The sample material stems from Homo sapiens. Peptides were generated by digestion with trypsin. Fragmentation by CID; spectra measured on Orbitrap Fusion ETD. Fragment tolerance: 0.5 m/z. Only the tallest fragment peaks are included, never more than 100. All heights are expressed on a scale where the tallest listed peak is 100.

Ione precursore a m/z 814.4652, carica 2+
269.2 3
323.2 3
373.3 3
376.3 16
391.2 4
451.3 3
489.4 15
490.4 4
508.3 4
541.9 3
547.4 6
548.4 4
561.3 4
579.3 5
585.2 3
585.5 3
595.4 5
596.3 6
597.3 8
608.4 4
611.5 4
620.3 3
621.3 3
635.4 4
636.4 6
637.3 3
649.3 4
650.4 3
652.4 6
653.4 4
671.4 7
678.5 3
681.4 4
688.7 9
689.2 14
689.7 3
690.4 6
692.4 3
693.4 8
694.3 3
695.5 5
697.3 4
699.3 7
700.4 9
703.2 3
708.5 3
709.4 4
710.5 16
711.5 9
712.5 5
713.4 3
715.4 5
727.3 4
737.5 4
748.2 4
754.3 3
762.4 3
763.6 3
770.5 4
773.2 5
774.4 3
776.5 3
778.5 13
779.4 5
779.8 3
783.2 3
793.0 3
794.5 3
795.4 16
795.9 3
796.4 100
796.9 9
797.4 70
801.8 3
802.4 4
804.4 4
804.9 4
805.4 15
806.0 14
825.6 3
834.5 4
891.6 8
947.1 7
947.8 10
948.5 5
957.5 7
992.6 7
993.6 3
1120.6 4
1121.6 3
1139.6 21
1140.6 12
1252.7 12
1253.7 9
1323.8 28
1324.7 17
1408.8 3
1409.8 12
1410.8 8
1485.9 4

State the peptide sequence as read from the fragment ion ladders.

For the precursor at m/z 814.4652 in charge state 2+, the neutral mass is 1626.916 Da.

From the C-terminus, the y series, with water plus one proton (19.018) as its origin:
y1 451.3: +432.3 = K(+304.21)
y2 508.3: +57.0 = G
y3 671.4: +163.1 = Y
y4 834.5: +163.1 = Y
y5 891.6: +57.1 = G
y6 992.6: +101.0 = T
y7 1139.6: +147.0 = F
y8 1252.7: +113.1 = L/I
The gap from the last y ion to the whole peptide (MH+) is 375.2, which corresponds to A with the terminal +304.21

The b series is read from the N-terminus and starts from a proton (1.007):
b1 376.3: +375.3 = A with the terminal +304.21
b2 489.4: +113.1 = L/I
b3 636.4: +147.0 = F
b4 737.5: +101.1 = T
b5 794.5: +57.0 = G
b6 957.5: +163.0 = Y
b7 1120.6: +163.1 = Y
How far from the last b ion to MH+ minus water? 489.3 = tentatively G + K(+304.21), order unknown

Spectrum assigned to (itraq8)-AIFTGYYGK(itraq8) (calc. 1626.923 Da). The masses do not tell L from I, so that choice is not read from the ladders.

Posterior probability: 99%
Annotated peaks: b(1)+ (376.3), y(1)+ (451.3), b(2)+ (489.4), y(2)+ (508.3), a(3)+ (608.4), b(3)+ (636.4), b(3)+ M+1 (637.3), y(3)+ (671.4), b(4)+ (737.5), b(5)-H2O+ (776.5), b(5)+ (794.5), precursor-H2O++ (805.4), y(4)+ (834.5), y(5)+ (891.6), b(6)+ (957.5), y(6)+ (992.6), y(6)+ M+1 (993.6), b(7)+ (1120.6), y(7)+ (1139.6), y(7)+ M+1 (1140.6), y(8)+ (1252.7), y(8)+ M+1 (1253.7)